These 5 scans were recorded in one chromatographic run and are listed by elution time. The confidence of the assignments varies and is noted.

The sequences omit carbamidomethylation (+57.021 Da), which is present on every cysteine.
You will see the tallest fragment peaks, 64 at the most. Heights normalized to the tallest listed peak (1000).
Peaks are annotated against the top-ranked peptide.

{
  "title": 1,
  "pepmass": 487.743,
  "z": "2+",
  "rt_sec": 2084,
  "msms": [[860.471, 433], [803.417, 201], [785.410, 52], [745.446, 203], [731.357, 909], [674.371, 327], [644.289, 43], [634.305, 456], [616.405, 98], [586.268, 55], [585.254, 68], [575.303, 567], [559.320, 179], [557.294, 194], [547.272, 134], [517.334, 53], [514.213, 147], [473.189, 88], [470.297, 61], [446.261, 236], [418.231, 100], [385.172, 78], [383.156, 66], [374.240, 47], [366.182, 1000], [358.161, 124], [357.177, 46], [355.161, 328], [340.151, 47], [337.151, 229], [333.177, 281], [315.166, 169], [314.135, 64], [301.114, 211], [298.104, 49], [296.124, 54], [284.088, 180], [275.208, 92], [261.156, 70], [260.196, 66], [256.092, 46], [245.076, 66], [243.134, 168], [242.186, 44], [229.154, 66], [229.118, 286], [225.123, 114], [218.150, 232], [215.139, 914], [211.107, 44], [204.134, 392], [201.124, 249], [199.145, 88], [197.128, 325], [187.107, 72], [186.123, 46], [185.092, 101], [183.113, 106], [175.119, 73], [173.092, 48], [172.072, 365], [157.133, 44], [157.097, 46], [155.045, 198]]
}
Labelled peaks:
y2 +NK	261.156
b2 +EL	243.134
b3 +D	358.161
b5 +EV	586.268
b2-H2O	225.123
b3-H2O	340.151
a2	215.139
Putative peptide: ELDEVQNK - speculative, 30%
Neutral mass: 973.471 Da

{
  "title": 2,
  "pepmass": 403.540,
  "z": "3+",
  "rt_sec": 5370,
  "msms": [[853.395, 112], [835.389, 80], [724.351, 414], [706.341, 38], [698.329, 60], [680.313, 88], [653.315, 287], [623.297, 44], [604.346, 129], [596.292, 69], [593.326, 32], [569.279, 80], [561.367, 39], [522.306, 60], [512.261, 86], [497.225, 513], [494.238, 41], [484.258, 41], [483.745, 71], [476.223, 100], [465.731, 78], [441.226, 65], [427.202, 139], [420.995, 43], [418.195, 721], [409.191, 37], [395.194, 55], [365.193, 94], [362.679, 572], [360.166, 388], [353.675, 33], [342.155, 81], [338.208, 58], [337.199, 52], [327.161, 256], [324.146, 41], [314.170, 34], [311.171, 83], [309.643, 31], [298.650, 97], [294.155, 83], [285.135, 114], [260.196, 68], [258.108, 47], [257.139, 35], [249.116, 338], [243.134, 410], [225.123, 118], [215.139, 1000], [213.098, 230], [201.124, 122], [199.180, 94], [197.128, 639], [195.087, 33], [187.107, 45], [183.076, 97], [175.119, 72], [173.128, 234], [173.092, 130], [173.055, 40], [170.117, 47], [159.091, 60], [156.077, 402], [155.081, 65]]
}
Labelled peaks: -
Putative peptide: no peptide assigned
Neutral mass: 1207.598 Da

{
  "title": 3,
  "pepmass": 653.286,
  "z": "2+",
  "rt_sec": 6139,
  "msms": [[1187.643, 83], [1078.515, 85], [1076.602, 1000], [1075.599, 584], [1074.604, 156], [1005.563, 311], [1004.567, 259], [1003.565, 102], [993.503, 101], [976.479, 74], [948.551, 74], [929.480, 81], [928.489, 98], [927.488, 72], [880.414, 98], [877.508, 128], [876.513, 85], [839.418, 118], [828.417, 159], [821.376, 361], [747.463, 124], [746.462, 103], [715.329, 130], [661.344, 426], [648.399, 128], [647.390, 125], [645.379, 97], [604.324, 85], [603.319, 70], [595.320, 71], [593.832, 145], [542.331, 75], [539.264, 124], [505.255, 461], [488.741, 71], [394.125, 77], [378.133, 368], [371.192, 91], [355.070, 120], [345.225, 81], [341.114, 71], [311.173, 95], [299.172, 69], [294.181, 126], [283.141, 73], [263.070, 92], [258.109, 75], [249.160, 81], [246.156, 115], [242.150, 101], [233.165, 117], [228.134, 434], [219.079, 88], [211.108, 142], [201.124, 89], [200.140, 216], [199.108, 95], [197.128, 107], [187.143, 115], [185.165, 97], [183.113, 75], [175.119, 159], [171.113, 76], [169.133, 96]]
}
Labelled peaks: -
Putative peptide: no confident match
Neutral mass: 1304.557 Da
Several fragments fit a peptide of similar m/z: AGIEFGCTDGQCGVCVAR, 3+, precursor 652.95. Ions: y1 175.119, b3 242.150, y2 246.156, y3 345.225, b4 371.192, y4 505.255, y5 604.324, y6 661.344, y7 821.376

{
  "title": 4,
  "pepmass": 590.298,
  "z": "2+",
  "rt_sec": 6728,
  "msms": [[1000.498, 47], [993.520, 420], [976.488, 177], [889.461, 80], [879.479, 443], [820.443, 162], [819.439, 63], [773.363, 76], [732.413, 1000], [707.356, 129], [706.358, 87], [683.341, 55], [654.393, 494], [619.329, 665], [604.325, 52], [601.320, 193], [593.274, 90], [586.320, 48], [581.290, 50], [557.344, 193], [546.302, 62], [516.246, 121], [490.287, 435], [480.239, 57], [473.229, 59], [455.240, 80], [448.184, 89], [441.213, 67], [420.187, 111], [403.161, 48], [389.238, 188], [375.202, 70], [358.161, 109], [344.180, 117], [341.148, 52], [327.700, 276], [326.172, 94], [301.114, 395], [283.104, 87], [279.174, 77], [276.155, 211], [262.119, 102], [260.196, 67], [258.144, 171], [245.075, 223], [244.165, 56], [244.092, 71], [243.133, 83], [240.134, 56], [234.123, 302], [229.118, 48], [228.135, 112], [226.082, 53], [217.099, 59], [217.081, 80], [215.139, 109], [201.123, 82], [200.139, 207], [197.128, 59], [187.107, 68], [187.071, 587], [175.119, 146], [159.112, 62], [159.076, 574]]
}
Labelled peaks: -
Putative peptide: no peptide assigned
Neutral mass: 1178.581 Da

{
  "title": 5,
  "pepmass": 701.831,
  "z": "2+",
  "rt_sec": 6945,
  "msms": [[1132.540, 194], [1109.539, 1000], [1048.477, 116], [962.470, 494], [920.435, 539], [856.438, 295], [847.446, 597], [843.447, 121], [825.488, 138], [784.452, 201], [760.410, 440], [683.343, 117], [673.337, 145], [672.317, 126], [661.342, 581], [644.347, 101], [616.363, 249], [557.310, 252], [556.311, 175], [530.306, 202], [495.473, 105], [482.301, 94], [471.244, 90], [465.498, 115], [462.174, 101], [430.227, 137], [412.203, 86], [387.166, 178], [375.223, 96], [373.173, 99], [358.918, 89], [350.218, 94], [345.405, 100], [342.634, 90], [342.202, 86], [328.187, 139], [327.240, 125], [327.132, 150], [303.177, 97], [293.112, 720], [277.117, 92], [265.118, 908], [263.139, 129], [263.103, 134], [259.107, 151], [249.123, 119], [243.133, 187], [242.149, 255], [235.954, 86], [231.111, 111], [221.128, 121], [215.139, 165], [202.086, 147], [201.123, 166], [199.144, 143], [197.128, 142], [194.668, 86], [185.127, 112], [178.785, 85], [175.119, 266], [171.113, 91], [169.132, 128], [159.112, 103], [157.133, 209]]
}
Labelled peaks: -
Putative peptide: not identified
Neutral mass: 1401.647 Da

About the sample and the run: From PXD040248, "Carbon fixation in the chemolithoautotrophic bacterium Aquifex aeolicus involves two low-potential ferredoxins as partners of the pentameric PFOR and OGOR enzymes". Derived from Aquifex aeolicus. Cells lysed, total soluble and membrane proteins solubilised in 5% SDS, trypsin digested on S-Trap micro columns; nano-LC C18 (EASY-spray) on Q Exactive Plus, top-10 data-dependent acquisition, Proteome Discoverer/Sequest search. The sample: strain: VF5; material: cells; medium: SME mineral medium with thiosulfate under H2/CO2; time: late exponential phase; extract: total protein extract (5% SDS), S-Trap digestion. Digestion: trypsin. Fragmentation technique: HCD.